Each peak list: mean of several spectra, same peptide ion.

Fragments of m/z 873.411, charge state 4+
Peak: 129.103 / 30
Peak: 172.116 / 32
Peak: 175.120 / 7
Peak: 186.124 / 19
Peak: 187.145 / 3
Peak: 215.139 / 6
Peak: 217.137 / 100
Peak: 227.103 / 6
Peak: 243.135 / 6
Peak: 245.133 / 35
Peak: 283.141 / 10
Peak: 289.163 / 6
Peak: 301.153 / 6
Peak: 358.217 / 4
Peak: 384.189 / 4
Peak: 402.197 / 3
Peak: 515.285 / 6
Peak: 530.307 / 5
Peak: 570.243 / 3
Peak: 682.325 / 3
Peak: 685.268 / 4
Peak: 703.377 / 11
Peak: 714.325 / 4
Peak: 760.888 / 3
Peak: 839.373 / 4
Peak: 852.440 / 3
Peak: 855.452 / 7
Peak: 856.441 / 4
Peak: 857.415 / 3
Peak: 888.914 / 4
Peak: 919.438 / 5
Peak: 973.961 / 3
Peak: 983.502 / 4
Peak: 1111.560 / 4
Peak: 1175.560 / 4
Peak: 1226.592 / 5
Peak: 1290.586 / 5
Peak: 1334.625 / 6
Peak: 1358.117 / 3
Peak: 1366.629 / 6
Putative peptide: MILTDGKPEIDDDTGLVSYHDQQGNAM[+15.9949]QINR - 0.90
Modified residues: oxidation on M27; Chemical formula: C145H232N42O54S2; Bonds covered: 13 of 30; Protein match: Uncharacterized lipoprotein YgdR (ygdR, P65294); Position in protein: 33-63; Organism: Escherichia coli
Assignments: 175.120 is y1 | 186.124 is int. GK | 187.145 is int. LT-CO | 215.139 is int. LT | 217.137 is a2 | 227.103 is int. PE | 243.135 is int. EI | 245.133 is b2 | 289.163 is y2 | 301.153 is int. DGK | 358.217 is b3 | 402.197 is int. TDGK | 530.307 is y4 | 570.243 is int. PEIDD | 682.325 is y12-CH4SO(2+) | 685.268 is int. PEIDDD | 714.325 is y12(2+) | 839.373 is y14(2+) | 855.452 is y8-CH4SO | 856.441 is y8-CH4SO isotope | 857.415 is parent-CH4SO(4+) | 888.914 is y15(2+) | 919.438 is y8 | 973.961 is y17(2+) | 983.502 is y9-CH4SO | 1111.560 is y10-CH4SO | 1175.560 is y10 | 1226.592 is y11-CH4SO | 1290.586 is y11 | 1334.625 is y24-CH4SO(2+) | 1358.117 is y24-NH3(2+) | 1366.629 is y24(2+)

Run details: Sample organism: Escherichia coli. Spectra were acquired by HCD fragmentation.